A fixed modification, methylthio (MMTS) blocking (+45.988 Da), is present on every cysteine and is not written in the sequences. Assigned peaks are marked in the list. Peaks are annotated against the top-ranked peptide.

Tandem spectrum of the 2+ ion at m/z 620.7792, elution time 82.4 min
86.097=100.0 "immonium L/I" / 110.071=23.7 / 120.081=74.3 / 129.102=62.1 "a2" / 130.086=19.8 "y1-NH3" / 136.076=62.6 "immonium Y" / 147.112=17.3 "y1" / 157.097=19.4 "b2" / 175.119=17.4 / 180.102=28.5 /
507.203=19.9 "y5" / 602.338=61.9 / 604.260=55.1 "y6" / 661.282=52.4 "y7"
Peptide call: GVLM[Oxidation]YGPPGCGK
Probability: 0.90
Modified residues: oxidation on M4
Theoretical neutral mass: 1239.5450 Da
Matched intensity: 67%
Source protein: 26S proteasome regulatory subunit 6B (PSMC4, P43686)
Measured neutral mass: 1239.544 Da
Residues the ladder does not order: G1-V2, L3-Y5, P8-G11

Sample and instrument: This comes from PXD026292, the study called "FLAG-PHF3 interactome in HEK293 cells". Material from Homo sapiens was analysed. Sample details: strain: HEK293T; material: cells (anti-FLAG immunoprecipitate); time: 48 h after transfection; extract: glycine eluate, trypsin digest. Peptides were produced with trypsin as the protease. The measurements used Q Exactive as the mass spectrometer and HCD for fragmentation.